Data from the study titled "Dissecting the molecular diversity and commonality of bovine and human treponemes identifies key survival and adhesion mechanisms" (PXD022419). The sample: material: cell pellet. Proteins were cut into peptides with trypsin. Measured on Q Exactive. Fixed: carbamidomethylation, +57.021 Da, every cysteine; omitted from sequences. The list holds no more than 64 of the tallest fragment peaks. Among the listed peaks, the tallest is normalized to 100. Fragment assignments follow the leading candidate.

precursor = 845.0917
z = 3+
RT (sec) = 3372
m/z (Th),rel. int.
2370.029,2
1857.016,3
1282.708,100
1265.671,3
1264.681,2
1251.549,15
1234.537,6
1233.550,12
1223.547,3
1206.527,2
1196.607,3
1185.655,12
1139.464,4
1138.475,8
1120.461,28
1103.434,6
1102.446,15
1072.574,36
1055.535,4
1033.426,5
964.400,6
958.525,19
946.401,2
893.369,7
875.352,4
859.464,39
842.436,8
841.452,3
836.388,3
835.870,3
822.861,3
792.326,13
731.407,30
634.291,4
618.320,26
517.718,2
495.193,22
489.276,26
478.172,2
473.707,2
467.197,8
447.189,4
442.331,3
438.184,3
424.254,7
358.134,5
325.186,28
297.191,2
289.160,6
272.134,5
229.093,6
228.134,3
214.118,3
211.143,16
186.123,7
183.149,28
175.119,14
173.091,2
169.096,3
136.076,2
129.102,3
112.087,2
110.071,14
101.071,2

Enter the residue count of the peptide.
Number of residues: 23.

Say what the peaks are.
{"175.119": "y1 +R", "289.160": "y2 +N", "489.276": "y4 +SL", "618.320": "y5 +E", "731.407": "y6 +L", "859.464": "y7 +Q", "958.525": "y8 +V", "1072.574": "y9 +N", "1185.655": "y10 +L", "1282.708": "y11 +P", "229.093": "b2 +NN", "358.134": "b3 +E", "495.193": "b4 +H", "792.326": "b7 +PAE", "893.369": "b8 +T", "447.189": "b8++", "964.400": "b9 +A", "1138.475": "b11 +SS", "1251.549": "b12 +L", "272.134": "y2-NH3", "841.452": "y7-H2O", "842.436": "y7-NH3", "1055.535": "y9-NH3", "1264.681": "y11-H2O", "1265.671": "y11-NH3", "478.172": "b4-NH3", "875.352": "b8-H2O", "438.184": "b8-H2O++", "946.401": "b9-H2O", "473.707": "b9-H2O++", "1033.426": "b10-H2O", "517.718": "b10-NH3++", "1120.461": "b11-H2O", "1233.550": "b12-H2O", "1234.537": "b12-NH3", "467.197": "a4", "169.096": "internal-PA", "173.091": "internal-TA", "183.149": "internal-LP-CO", "186.123": "internal-NV-CO", "211.143": "internal-LP", "214.118": "internal-NV", "228.134": "internal-LN", "325.186": "internal-PLN", "424.254": "internal-PLNV", "101.071": "imm. Q", "110.071": "imm. H", "112.087": "imm. R-NH3"}

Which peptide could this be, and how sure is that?
NNEHPAETASSLPLNVQLESLNR
Estimated confidence: high

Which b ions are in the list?
b2, b3, b4, b7, b8, b9, b11 and b12.